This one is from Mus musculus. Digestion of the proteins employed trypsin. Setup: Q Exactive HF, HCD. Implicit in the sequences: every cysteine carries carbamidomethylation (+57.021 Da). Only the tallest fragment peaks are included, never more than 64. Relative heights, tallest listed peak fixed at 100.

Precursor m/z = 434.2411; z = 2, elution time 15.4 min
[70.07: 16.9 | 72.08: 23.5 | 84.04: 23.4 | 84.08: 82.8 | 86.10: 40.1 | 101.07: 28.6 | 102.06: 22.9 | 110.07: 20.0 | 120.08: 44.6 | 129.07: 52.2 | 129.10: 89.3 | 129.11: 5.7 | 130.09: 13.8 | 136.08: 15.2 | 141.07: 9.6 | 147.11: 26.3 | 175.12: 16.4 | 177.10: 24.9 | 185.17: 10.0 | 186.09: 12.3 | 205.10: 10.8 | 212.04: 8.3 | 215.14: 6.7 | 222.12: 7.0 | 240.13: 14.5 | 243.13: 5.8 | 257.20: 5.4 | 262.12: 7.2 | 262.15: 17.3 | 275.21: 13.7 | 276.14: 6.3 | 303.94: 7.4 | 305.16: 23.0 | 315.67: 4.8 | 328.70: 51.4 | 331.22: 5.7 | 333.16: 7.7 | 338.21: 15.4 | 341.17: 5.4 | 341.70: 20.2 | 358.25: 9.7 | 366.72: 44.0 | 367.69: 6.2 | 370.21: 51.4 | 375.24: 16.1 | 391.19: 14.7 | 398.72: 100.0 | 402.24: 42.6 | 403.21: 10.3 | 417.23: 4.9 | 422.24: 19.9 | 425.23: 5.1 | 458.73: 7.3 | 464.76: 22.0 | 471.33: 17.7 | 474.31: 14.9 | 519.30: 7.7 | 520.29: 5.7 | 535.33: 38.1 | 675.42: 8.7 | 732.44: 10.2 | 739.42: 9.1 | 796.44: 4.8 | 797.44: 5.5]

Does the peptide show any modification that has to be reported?
Yes - oxidation on M6.

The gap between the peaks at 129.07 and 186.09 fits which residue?
The two peaks differ by 57.02; this matches glycine (G), residue mass 57.02.

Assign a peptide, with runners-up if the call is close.
AGGFLM[Oxidation]KK (99%)

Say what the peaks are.
y7++ (398.72); y1-H2O (129.10); immonium K-NH3 (84.08); b2 (129.07); y6++ (370.21); immonium F (120.08); y7-CH4SO++ (366.72); precursor-CH4SO++ (402.24); immonium L/I (86.10); y4 (535.33); a2 (101.07); y1 (147.11); a4 (305.16); y5++ (341.70); y3 (422.24); y4-CH4SO (471.33); y6-CH4SO++ (338.21); y1-NH3 (130.09); y2 (275.21); b3 (186.09); y7-CH4SO (732.44); y3-CH4SO (358.25); y6 (739.42); y6-CH4SO (675.42); b4 (333.16); internal GGF (262.12); y2-H2O (257.20); precursor-H2O++ (425.23); y7 (796.44)

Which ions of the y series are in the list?
y1, y2, y3, y4, y5, y6 and y7.